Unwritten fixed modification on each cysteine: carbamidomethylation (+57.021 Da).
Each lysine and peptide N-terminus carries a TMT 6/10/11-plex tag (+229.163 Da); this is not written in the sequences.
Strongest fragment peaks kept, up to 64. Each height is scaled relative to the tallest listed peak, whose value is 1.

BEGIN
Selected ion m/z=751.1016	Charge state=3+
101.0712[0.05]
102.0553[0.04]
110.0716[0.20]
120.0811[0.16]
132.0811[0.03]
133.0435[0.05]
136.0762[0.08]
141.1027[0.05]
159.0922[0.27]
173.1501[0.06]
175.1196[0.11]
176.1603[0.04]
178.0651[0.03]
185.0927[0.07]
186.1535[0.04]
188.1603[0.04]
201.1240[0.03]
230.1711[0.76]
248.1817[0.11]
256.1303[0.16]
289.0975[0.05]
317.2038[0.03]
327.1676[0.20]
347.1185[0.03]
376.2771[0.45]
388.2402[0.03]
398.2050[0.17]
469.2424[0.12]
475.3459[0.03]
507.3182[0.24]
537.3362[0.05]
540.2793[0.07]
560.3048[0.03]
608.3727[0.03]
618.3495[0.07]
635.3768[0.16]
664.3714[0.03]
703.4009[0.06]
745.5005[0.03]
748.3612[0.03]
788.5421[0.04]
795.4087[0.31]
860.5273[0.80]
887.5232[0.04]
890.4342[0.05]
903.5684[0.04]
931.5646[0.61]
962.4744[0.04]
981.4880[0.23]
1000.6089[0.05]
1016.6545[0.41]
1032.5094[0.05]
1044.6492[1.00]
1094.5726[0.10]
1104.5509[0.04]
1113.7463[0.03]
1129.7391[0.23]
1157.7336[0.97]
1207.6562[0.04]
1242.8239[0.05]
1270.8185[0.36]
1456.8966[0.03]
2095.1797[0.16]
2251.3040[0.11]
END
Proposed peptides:
1) SAKDALLLWCQMK (very high)
Elemental formula: C93[13C]12H174N21[15N]3O25S2
Cleavages seen: 12 of 12
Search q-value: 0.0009
Measured neutral mass: 2250.283 Da
Residues whose order the peaks leave open: none
Ion assignments: {"imm Q": 101.0712, "imm C(cam)": 133.0435, "imm W": 159.0922, "intact tag": 230.1711, "int. CQ": 289.0975, "b1": 317.2038, "int. WC": 347.1185, "y1": 376.2771, "b2": 388.2402, "y4^2": 398.2050, "y2": 507.3182, "y3-NH3": 618.3495, "y3": 635.3768, "b3": 745.5005, "y4": 795.4087, "b4": 860.5273, "a5": 903.5684, "b5": 931.5646, "y5": 981.4880, "a6": 1016.6545, "b6": 1044.6492, "y6": 1094.5726, "a7": 1129.7391, "b7": 1157.7336, "y7": 1207.6562, "a8": 1242.8239, "b8": 1270.8185, "b9": 1456.8966, "precursor": 2251.3040}

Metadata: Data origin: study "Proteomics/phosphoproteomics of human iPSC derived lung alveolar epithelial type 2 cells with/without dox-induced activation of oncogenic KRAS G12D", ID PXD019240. The sample was taken from Homo sapiens. The sample: strain: iPSC line with NKX2-1 GFP and SFTPC tdTomato reporters; material: iPSC-derived alveolar epithelial type 2 cells; genotype: doxycycline-inducible KRAS G12D in AAVS1; extract: whole proteome; tmt mix: doxycycline vs vehicle. The digestion used trypsin. Analysis was carried out on Q Exactive HF-X. Fragment m/z values are singly charged equivalents where a charge could be assigned, and as recorded otherwise.